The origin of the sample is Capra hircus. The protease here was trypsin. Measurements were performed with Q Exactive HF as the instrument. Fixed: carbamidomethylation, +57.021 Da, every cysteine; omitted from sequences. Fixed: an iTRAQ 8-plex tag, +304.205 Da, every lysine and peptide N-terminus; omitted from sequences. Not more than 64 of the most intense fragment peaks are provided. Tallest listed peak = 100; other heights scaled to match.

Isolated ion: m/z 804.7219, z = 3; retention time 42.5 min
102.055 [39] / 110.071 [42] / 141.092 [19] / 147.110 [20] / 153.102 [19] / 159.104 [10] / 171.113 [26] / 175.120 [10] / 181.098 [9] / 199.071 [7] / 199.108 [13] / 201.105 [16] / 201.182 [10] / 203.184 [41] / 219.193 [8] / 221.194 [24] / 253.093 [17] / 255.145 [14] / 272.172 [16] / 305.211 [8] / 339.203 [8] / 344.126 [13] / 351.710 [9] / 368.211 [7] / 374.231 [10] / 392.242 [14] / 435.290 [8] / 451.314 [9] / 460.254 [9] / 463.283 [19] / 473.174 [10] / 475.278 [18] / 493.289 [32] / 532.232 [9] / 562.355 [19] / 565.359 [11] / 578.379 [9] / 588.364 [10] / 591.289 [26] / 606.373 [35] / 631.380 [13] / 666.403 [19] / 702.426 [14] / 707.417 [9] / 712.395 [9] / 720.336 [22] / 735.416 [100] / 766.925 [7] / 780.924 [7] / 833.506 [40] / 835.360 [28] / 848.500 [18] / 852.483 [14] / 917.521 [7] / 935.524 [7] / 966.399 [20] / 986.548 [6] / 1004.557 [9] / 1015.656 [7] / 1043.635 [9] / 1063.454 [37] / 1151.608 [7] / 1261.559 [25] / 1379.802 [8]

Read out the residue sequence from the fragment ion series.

The neutral mass calculated from the precursor m/z 804.7219 and charge 3+ is 2411.144 Da.

y ladder (C-terminus first), start = water + proton (19.018):
y1 175.120: +156.102 = R
y2 272.172: +97.052 = P
y4 460.254: +188.082 = maybe S + T; order not shown
y5 591.289: +131.035 = M
y6 720.336: +129.047 = E
y7 835.360: +115.024 = D
y8 966.399: +131.039 = M
y9 1063.454: +97.055 = P
y11 1261.559: +198.105 = maybe P + T; order not shown
End of the y ladder to MH+: 1150.59 = a gap (residues unknown)

Take a proton (1.007) as the start and read the b series from the N-terminus:
b1 392.242: +391.235 = S with the terminal +304.21
b2 493.289: +101.047 = T
b3 606.373: +113.084 = L/I
b4 735.416: +129.043 = E
b5 848.500: +113.084 = L/I
b6 935.524: +87.024 = S
b8 1151.608: +216.084 = maybe D + T, or E + S; order not shown

What the steps support is STLELS<gap 216.084><gap 198.105>PMDEM<gap 188.082>PR; they leave the rest open. L is written for L/I.

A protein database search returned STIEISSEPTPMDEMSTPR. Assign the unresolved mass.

216.084: SE, 216.075 by calculation
198.105: PT, 198.100 by calculation
188.082: ST, 188.080 by calculation
Its calculated mass is 2411.150 Da, and the precursor gives 2411.144.

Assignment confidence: almost certain, 99%
Marked peaks:
m/z 175.120: y1
m/z 272.172: y2
m/z 460.254: y4
m/z 591.289: y5
m/z 720.336: y6
m/z 835.360: y7
m/z 966.399: y8
m/z 1063.454: y9
m/z 532.232: y9++
m/z 1261.559: y11
m/z 392.242: b1
m/z 493.289: b2
m/z 606.373: b3
m/z 735.416: b4
m/z 848.500: b5
m/z 935.524: b6
m/z 1151.608: b8
m/z 255.145: y2-NH3
m/z 475.278: b2-H2O
m/z 588.364: b3-H2O
m/z 917.521: b6-H2O
m/z 1004.557: b7-H2O
m/z 578.379: a3
m/z 171.113: internal PT-CO
m/z 181.098: internal PT-H2O
m/z 199.108: internal PT
m/z 344.126: internal PMD
m/z 102.055: immonium E
m/z 305.211: whole tag